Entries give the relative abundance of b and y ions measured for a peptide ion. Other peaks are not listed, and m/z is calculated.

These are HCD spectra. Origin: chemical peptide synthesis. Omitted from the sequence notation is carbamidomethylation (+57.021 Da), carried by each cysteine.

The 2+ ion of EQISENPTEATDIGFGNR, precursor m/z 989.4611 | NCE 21
175.119 11 y1
346.183 13 y3
371.193 12 b3
550.273 64 y5
587.267 11 b5
663.357 15 y6
701.310 31 b6
860.910 25 y16 2+
879.432 20 y8
950.469 44 y9
1180.559 13 y11
1277.612 100 y12
1391.655 37 y13
1428.649 17 b13
1607.730 24 y15

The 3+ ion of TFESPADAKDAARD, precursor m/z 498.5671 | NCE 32
134.045 6 y1
249.123 30 b2
338.175 2 y6 2+
361.183 2 y3
373.693 10 y7 2+
378.166 3 b3
431.207 7 y8 2+
432.220 14 y4
466.725 4 y9 2+
515.252 100 y10 2+
547.247 24 y5
558.768 57 y11 2+
623.289 41 y12 2+
675.342 14 y6
696.823 12 y13 2+
746.379 16 y7
861.406 14 y8
932.443 8 y9
1029.496 11 y10

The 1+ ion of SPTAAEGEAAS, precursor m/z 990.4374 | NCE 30
357.177 58 b4
428.214 66 b5
557.257 100 b6
743.321 93 b8
814.358 77 b9
885.395 39 b10

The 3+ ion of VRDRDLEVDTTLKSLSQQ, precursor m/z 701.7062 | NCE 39
147.076 35 y1
256.177 5 b2
264.156 3 b4 2+
275.135 4 y2
321.670 33 b5 2+
362.167 4 y3
371.204 17 b3
378.212 3 b6 2+
442.733 21 b7 2+
492.267 7 b8 2+
527.305 5 b4
549.781 100 b9 2+
600.304 19 b10 2+
610.330 2 y11 2+
642.332 26 b5
650.828 46 b11 2+
690.378 2 y6
707.370 33 b12 2+
755.416 2 b6
771.418 20 b13 2+
814.934 5 b14 2+
871.476 2 b15 2+
884.458 4 b7
983.527 2 b8
1098.554 4 b9
1413.733 3 b12

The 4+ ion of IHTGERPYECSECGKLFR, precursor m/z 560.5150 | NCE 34
175.119 30 y1
251.150 79 b2
282.187 5 y4 2+
310.698 8 y5 2+
322.187 16 y2
352.198 6 b3
390.713 35 y6 2+
435.271 43 y3
498.750 6 y8 2+
563.366 8 y4
578.766 11 y9 2+
620.388 41 y5
629.954 29 y15 3+
643.287 4 y10 2+
663.637 100 y16 3+
730.317 10 b12 2+
773.345 10 y12 2+
780.419 38 y6
851.395 5 y13 2+
909.461 16 y7
944.427 14 y15 2+
994.951 9 y16 2+
996.493 12 y8

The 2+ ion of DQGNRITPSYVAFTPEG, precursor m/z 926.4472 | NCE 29
205.082 4 y2
244.093 2 b2
302.135 100 y3
403.182 23 y4
566.773 15 b10 2+
571.258 2 b5
616.307 17 b11 2+
651.826 15 b12 2+
684.342 3 b6
725.360 3 b13 2+
775.884 9 b14 2+
776.394 3 y14 2+
785.390 16 b7
969.475 3 b9
1067.504 1 y10
1132.538 11 b10
1231.607 14 b11
1302.644 20 b12
1449.712 15 b13
1550.760 37 b14
1551.780 17 y14